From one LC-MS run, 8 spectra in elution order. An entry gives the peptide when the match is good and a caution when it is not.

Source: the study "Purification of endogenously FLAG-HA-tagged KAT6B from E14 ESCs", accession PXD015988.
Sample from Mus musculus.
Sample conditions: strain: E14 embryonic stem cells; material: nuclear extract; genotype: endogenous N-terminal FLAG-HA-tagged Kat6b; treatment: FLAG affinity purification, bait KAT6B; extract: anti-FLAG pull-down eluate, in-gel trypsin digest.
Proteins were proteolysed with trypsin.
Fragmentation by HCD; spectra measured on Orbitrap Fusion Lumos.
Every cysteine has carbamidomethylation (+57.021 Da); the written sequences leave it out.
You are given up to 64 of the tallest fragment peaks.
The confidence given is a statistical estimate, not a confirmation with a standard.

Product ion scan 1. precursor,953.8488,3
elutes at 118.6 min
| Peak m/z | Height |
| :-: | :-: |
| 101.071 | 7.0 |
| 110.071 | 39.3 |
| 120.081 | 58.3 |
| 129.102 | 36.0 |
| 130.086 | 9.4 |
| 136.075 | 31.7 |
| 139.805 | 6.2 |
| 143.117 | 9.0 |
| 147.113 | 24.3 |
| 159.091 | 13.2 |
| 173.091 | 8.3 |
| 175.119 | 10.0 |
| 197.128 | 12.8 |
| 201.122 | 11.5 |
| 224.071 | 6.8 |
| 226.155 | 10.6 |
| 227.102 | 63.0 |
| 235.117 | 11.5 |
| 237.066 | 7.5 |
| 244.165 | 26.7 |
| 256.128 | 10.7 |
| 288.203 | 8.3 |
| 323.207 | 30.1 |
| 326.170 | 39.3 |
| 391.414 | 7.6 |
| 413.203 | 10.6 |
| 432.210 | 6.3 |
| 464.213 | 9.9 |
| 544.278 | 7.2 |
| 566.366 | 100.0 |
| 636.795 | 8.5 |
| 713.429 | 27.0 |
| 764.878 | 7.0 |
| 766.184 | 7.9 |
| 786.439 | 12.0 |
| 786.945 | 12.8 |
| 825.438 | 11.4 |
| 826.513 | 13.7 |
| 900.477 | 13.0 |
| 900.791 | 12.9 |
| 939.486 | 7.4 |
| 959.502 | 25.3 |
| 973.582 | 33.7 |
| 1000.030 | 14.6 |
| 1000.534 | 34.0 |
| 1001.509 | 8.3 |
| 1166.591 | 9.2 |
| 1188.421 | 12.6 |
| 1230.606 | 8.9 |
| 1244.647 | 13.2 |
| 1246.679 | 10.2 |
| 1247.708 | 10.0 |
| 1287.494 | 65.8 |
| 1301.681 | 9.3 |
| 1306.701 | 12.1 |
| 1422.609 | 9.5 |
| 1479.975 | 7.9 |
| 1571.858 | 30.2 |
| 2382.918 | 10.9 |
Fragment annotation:
- y1 +R, 175.119
- y2 +L, 288.203
- y8, 959.502
- y11 +PHL, 1306.701
- y17^2, 1000.030
- b2 +TA, 173.091
- b16^2, 825.438
- y4-NH3, 544.278
- b10-H2O, 939.486
- imm. Q, 101.071
- imm. H, 110.071
- imm. W, 159.091
- y17^2+i, 1000.534
Sequence: TASPVAPVHPPIQWAPHLPGLMCLLR as its M+1 isotope (confidence 80%)

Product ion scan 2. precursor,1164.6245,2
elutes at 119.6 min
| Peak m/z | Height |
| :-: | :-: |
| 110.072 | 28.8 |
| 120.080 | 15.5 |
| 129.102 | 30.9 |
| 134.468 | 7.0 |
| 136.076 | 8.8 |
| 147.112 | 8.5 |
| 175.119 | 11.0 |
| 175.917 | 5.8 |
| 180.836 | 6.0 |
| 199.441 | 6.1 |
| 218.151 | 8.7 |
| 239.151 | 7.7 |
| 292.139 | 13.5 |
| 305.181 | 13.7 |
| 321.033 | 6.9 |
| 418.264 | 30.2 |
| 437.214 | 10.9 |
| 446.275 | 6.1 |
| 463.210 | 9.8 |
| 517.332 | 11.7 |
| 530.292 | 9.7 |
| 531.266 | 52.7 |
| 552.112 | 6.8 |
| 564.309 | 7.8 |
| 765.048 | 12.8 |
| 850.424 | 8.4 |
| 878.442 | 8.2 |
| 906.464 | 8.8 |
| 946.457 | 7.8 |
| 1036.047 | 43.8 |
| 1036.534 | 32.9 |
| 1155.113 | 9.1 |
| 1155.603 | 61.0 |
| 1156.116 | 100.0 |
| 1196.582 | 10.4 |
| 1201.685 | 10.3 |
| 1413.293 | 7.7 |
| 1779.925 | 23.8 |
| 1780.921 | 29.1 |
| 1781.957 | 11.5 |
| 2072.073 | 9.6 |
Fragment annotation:
- y1 +K, 147.112
- y2 +A, 218.151
- y3 +S, 305.181
- y4 +L, 418.264
- y5 +V, 517.332
- y19^2, 1036.047
- y1-H2O, 129.102
- b2-H2O, 239.151
- b5-NH3, 531.266
- prec-H2O^2, 1155.113
- prec-NH3^2, 1155.603
- internal-PGH, 292.139
- imm. H, 110.072
- imm. F, 120.080
- imm. Y, 136.076
Sequence: QKPGHPEYDILTNVFAVLSAK as its M+1 isotope (confidence 75%); alternatively QKPGHPEYDILTN[Deamidated]VFAVLSAK (confidence 15%)

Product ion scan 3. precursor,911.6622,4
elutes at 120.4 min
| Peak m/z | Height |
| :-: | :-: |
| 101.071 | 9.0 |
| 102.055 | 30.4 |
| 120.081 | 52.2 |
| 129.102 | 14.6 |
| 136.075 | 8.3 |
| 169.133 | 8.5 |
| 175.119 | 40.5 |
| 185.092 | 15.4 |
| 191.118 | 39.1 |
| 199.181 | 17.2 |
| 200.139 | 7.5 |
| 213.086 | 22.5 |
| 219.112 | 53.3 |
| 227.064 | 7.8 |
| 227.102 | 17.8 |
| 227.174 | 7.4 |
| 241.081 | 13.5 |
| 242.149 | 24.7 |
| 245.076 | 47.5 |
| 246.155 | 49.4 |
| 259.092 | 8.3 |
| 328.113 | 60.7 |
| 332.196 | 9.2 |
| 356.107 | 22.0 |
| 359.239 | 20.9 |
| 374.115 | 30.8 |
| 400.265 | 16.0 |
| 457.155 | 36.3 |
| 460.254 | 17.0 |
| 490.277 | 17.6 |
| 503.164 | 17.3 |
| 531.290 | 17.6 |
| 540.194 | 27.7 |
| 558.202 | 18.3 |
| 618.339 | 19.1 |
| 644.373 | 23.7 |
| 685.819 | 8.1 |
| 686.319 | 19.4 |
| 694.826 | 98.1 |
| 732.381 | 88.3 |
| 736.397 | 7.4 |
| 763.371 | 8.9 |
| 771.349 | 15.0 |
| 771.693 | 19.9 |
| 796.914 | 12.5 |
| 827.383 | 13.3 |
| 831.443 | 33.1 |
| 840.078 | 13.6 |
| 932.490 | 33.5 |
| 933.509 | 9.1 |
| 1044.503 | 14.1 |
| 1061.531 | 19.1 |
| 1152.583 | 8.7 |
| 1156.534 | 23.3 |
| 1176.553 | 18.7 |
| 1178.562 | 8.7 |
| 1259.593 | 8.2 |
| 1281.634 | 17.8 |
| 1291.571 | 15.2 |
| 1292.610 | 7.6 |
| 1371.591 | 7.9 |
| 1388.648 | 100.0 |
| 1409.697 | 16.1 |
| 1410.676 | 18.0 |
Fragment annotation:
- y1 +R, 175.119
- y2 +A, 246.155
- y3 +I, 359.239
- y4 +M, 490.277
- y5 +Q, 618.339
- y6 +N, 732.381
- y7 +V, 831.443
- y8 +T, 932.490
- y9 +E, 1061.531
- y10 +D, 1176.553
- y11 +D, 1291.571
- y12 +P, 1388.648
- y12^2, 694.826
- b2 +AF, 219.112
- b3 +L, 332.196
- b4 +Q, 460.254
- b5 +A, 531.290
- b6 +I, 644.373
- b10, 1152.583
- b11 +E, 1281.634
- b12 +Q, 1409.697
- b14^2 +DE, 827.383
- y9-NH3, 1044.503
- y12-NH3, 1371.591
- y12-H2O^2, 685.819
- y12-NH3^2, 686.319
- a2, 191.118
- internal-PD-CO, 185.092
- internal-IL-CO, 199.181
- internal-PD, 213.086
- internal-DE-H2O, 227.064
- internal-IL, 227.174
- internal-EE-H2O, 241.081
- internal-LQ, 242.149
- internal-DE, 245.076
- internal-EE, 259.092
- internal-PDD, 328.113
- internal-DEE-H2O, 356.107
- internal-DEE, 374.115
- internal-PDDE, 457.155
- internal-PDDET, 558.202
- imm. Q, 101.071
- imm. E, 102.055
- imm. F, 120.081
Sequence: AFLQAILEHEEQDEEEDEVPDDETVNQMIAR as its M+1 isotope (confidence 85%)
Explained intensity: 82%

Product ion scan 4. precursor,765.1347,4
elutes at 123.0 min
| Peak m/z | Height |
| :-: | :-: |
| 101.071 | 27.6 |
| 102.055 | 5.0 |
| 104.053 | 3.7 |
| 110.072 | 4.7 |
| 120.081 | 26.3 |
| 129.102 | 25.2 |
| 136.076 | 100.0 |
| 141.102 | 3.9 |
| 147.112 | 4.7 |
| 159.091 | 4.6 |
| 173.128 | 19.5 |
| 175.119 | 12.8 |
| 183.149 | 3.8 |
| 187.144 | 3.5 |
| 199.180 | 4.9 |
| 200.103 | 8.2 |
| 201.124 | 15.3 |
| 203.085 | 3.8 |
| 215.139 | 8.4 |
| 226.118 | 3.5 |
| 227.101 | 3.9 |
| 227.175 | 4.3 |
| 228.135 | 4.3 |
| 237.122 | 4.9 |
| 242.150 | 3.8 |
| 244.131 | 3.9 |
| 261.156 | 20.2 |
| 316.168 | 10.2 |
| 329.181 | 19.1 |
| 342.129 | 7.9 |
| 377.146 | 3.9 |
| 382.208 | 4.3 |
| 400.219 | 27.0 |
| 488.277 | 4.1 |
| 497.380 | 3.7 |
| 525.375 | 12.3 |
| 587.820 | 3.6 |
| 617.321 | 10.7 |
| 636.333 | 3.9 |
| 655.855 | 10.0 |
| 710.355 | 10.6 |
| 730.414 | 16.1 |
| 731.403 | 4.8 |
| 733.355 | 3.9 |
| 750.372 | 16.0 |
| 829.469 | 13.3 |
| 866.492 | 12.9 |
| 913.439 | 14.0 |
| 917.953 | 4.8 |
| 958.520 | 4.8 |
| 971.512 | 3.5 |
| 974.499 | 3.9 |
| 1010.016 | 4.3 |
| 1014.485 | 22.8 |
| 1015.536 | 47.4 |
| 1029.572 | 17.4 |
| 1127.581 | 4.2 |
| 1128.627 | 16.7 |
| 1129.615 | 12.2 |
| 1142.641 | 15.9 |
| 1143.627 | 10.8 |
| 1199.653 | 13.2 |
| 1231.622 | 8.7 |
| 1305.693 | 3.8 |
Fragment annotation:
- y1 +K, 147.112
- y2 +N, 261.156
- y5 +DFI, 636.333
- y6 +N, 750.372
- y7 +Y, 913.439
- y8 +T, 1014.485
- y9 +L, 1127.581
- b5, 525.375
- b8 +PED, 866.492
- b9 +Y, 1029.572
- b10 +L, 1142.641
- b11 +Y, 1305.693
- y1-H2O, 129.102
- y2-NH3, 244.131
- y6-NH3, 733.355
- a5, 497.380
- internal-PED, 342.129
- internal-NDF, 377.146
- imm. Q, 101.071
- imm. E, 102.055
- imm. F, 120.081
- imm. Y, 136.076
Sequence: KLLGLPEDYLYGQSTSYLTYNDFINK as its M+2 isotope (confidence 65%); alternatively KLLGLPEDYLYGQ[Deamidated]STSYLTYNDFINK as its M+1 isotope (confidence 20%)

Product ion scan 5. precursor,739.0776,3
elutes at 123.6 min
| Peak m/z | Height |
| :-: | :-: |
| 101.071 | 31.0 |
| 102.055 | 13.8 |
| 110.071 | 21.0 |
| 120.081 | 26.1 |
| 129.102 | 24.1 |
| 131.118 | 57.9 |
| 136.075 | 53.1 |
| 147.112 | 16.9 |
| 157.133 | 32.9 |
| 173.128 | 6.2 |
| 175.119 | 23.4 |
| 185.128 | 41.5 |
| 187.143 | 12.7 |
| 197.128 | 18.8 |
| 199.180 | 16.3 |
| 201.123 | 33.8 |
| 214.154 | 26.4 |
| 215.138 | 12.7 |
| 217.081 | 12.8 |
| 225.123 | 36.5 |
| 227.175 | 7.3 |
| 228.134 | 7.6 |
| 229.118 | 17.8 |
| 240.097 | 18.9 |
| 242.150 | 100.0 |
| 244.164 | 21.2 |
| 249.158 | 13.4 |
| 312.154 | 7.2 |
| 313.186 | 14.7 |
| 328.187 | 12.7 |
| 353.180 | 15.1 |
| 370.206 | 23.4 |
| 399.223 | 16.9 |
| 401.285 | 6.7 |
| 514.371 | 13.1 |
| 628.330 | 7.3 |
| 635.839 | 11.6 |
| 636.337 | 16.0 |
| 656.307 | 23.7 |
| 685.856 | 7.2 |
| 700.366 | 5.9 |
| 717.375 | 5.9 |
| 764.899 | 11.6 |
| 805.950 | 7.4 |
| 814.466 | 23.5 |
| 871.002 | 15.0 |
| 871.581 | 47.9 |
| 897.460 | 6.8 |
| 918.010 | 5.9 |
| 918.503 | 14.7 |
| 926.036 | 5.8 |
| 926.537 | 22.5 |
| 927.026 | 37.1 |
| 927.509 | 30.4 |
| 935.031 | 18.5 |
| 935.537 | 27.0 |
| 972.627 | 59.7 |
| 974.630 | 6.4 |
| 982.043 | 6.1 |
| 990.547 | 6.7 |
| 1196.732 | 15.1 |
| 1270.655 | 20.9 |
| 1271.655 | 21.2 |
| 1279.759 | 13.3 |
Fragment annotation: none
Sequence: unassigned

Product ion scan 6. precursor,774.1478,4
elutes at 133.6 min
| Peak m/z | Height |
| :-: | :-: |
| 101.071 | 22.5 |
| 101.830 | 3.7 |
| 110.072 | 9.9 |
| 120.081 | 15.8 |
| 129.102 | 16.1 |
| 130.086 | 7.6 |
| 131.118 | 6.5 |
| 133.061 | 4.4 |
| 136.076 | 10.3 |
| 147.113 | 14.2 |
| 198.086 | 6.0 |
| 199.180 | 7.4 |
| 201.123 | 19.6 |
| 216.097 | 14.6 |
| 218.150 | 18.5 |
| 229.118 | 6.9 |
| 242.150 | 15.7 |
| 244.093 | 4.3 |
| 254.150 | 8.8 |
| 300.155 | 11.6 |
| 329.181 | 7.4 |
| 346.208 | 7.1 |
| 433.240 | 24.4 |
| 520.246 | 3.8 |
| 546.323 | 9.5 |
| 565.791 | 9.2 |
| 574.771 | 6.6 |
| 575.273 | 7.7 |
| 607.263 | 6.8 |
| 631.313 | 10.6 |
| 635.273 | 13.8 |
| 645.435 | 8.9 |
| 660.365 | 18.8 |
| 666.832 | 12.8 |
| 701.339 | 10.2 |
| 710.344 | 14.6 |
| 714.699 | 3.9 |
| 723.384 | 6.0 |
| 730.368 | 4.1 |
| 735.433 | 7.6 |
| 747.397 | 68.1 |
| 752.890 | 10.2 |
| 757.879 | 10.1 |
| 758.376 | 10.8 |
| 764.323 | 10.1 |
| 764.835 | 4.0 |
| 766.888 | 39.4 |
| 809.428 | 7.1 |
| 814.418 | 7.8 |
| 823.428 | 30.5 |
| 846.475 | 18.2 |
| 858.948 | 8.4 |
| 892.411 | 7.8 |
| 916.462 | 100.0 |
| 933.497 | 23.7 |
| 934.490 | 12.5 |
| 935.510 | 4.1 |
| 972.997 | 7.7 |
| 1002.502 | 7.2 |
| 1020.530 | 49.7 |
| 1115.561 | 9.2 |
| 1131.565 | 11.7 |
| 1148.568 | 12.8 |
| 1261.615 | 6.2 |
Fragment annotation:
- y1 +K, 147.113
- y2 +A, 218.150
- y3 +Q, 346.208
- y4 +S, 433.240
- y5 +L, 546.323
- y6 +N, 660.365
- y7 +S, 747.397
- y8 +V, 846.475
- y9 +S, 933.497
- y10 +S, 1020.530
- b4, 520.246
- b5 +D, 635.273
- b6 +E, 764.323
- b7 +K, 892.411
- b9^2 +QQ, 574.771
- b10 +L, 1261.615
- b10^2, 631.313
- b11^2 +A, 666.832
- b12^2 +S, 710.344
- b13^2 +L, 766.888
- b14^2 +I, 823.428
- b15^2 +A, 858.948
- b16^2 +D, 916.462
- b17^2 +L, 972.997
- y1-H2O, 129.102
- y1-NH3, 130.086
- y2-NH3, 201.123
- y3-NH3, 329.181
- y7-NH3, 730.368
- y11-NH3, 1131.565
- y11-H2O^2, 565.791
- b12-H2O^2, 701.339
- b13-H2O^2, 757.879
- b13-NH3^2, 758.376
- b14-H2O^2, 814.418
- b20-NH3^2, 1115.561
- internal-QS-H2O, 198.086
- internal-QS, 216.097
- internal-DL, 229.118
- internal-QL, 242.150
- internal-IAD, 300.155
- imm. Q, 101.071
- imm. F, 120.081
- b9^2+i, 575.273
Sequence: SRFEDEKQQLASLIADLQSSVSNLSQAK as its M+1 isotope (confidence 90%); alternatively SRFEDEKQQLASLIADLQ[Deamidated]SSVSNLSQAK (confidence 10%)
Explained intensity: 84%

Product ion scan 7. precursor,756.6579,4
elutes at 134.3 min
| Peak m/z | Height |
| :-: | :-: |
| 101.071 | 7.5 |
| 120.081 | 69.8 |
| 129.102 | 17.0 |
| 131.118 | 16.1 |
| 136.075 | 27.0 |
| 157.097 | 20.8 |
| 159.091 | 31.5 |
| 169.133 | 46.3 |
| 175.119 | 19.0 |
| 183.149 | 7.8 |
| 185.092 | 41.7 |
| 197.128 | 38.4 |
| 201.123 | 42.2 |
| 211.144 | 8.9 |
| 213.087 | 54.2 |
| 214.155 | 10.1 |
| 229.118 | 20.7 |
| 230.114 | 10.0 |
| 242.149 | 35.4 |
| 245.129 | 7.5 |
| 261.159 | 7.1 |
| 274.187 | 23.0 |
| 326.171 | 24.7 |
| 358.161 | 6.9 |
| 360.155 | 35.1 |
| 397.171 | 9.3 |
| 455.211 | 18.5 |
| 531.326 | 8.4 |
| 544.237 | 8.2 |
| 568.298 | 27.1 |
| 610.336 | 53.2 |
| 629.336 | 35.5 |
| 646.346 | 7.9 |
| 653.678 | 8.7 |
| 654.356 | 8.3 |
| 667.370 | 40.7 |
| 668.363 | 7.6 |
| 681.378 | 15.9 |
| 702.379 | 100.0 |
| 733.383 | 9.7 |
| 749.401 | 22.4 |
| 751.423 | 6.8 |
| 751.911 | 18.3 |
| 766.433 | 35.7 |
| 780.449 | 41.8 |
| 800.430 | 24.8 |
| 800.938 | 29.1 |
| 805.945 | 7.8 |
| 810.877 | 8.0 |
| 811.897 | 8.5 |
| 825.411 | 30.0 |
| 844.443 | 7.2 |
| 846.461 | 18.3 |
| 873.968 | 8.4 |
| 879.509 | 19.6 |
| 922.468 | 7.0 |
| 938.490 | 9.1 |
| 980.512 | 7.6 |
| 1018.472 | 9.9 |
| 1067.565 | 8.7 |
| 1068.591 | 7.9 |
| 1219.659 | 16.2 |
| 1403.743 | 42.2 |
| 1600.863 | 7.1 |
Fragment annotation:
- y1 +R, 175.119
- y2 +V, 274.187
- y4 +KE, 531.326
- y5 +D, 646.346
- y6 +S, 733.383
- y6^3, 245.129
- y7 +L, 846.461
- y10 +PYL, 1219.659
- y10^2, 610.336
- y12 +PS, 1403.743
- y12^2, 702.379
- y13^2 +V, 751.911
- y14^2 +P, 800.430
- y15^2 +F, 873.968
- y17^3 +PD, 653.678
- b2 +IP, 211.144
- b5 +LDE, 568.298
- b6 +L, 681.378
- b7 +V, 780.449
- b8 +V, 879.509
- y5-NH3, 629.336
- y16-H2O^2, 922.468
- b15-H2O, 1600.863
- a2, 183.149
- internal-PS-CO, 157.097
- internal-VP-CO, 169.133
- internal-PS, 185.092
- internal-VP, 197.128
- internal-LS, 201.123
- internal-PD, 213.087
- internal-LD, 229.118
- internal-PLD, 326.171
- internal-LDE, 358.161
- internal-PDF, 360.155
- internal-PSPD, 397.171
- internal-PLDE, 455.211
- internal-PSPDF, 544.237
- imm. F, 120.081
- imm. Y, 136.075
- y14^2+i, 800.938
Sequence: IPLDELVVPSPDFPVPSPYLLSDKEVR as its M+2 isotope (confidence 99%)
Explained intensity: 74%

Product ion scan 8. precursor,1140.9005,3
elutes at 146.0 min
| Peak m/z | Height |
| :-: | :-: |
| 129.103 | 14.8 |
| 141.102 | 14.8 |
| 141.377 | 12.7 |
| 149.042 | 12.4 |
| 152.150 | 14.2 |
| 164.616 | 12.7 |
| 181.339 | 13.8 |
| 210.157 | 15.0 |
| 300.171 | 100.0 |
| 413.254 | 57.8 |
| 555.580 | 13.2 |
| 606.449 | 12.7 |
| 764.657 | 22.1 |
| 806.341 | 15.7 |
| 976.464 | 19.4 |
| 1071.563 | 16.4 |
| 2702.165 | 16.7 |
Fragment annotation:
- y9, 976.464
- y14^2, 806.341
- b2 +IW, 300.171
- b3 +L, 413.254
- y1-H2O, 129.103
Sequence: IWLVPIDFDKLEIPQPDFEM[Oxidation]PGSDCLLSK as its M+2 isotope (confidence 55%)